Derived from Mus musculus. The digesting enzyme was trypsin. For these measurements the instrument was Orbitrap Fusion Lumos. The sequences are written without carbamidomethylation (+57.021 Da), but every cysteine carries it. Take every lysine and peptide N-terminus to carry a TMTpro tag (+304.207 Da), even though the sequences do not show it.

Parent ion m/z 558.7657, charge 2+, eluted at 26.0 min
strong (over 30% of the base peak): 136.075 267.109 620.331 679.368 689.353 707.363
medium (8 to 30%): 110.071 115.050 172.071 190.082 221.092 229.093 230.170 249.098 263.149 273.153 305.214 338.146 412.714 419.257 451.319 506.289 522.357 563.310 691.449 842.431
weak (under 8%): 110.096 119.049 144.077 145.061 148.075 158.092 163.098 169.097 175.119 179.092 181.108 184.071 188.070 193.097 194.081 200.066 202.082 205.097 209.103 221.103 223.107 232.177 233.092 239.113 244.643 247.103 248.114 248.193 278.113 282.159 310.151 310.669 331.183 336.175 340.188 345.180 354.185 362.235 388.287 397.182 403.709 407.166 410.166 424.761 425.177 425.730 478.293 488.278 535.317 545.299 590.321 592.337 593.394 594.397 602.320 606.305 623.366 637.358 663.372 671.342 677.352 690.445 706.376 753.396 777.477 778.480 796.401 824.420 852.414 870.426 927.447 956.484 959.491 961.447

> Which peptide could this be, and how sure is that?
GGSGGSYGGGG
Assignment confidence: firm, 99%

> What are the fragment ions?
115.05 y(2)-H2O; 136.08 Imm-Y; 145.06 internal GS; 172.07 y(3)-H2O; 184.07 internal GSG-H2O; 190.08 y(3); 193.10 internal YG-CO; 202.08 internal GSG; 221.09 internal YG; 229.09 y(4)-H2O; 247.10 y(4); 278.11 internal YGG; 305.21 intact tag; 362.24 b(1); 410.17 y(5); 419.26 b(2); 478.29 a(3); 488.28 b(3)-H2O; 506.29 b(3); 535.32 a(4); 545.30 b(4)-H2O; 563.31 b(4); 592.34 a(5); 602.32 b(5)-H2O; 620.33 b(5); 679.37 a(6); 689.35 b(6)-H2O; 707.36 b(6); 842.43 a(7); 852.41 b(7)-H2O; 870.43 b(7); 927.45 b(8)